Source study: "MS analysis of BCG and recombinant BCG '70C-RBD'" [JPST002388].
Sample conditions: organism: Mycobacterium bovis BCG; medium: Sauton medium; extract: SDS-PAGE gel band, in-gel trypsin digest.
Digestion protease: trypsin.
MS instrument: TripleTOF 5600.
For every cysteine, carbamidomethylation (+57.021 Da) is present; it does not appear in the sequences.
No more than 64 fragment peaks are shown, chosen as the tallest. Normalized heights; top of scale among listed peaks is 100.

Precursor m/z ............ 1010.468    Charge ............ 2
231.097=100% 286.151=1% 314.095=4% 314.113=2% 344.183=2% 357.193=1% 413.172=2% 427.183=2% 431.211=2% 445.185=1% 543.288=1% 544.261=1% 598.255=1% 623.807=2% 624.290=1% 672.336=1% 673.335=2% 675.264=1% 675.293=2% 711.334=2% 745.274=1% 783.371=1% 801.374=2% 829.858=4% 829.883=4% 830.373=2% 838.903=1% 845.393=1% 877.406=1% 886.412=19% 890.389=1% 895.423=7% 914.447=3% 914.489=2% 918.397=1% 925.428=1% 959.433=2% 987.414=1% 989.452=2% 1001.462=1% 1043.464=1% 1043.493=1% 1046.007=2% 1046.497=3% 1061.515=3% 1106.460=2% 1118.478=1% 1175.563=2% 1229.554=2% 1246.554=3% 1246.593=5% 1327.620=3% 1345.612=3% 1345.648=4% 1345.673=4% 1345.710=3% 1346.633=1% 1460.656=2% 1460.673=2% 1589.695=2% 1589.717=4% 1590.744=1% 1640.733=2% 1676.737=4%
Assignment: WVASVEELM[Oxidation]NAVDESIPD
Estimated probability: 99%
Explained intensity: 63%
Backbone bonds with an ion: 14 of 17
Observed mass: 2018.921 Da
Residues the ladder does not order: W1-V2, S4-V5, P17-D18
Peak identities: 231.097 [y(2)+] | 1246.593 [b(11)+] | 1589.717 [b(14)+] | 1345.648 [b(12)+] | 1676.737 [b(15)+] | 1061.515 [b(9)+] | 914.447 [b(8)+] | 1327.620 [b(12)-H2O+] | 431.211 [y(4)+] | 344.183 [y(3)+] | 1106.460 [y(10)+] | 675.293 [y(6)+] | 1460.673 [b(13)+] | 1460.656 [y(13)-NH3+] | 801.374 [b(7)+] | 959.433 [y(9)+] | 1229.554 [b(11)-NH3+] | 1175.563 [b(10)+] | 357.193 [b(3)+] | 1043.493 [b(9)-H2O+] | 1001.462 [precursor-H2O++] | 1590.744 [b(14)+ M+1] | 672.336 [b(6)+] | 286.151 [b(2)+] | 543.288 [b(5)+] | 1346.633 [b(12)+ M+1] | 845.393 [y(8)+] | 783.371 [b(7)-H2O+]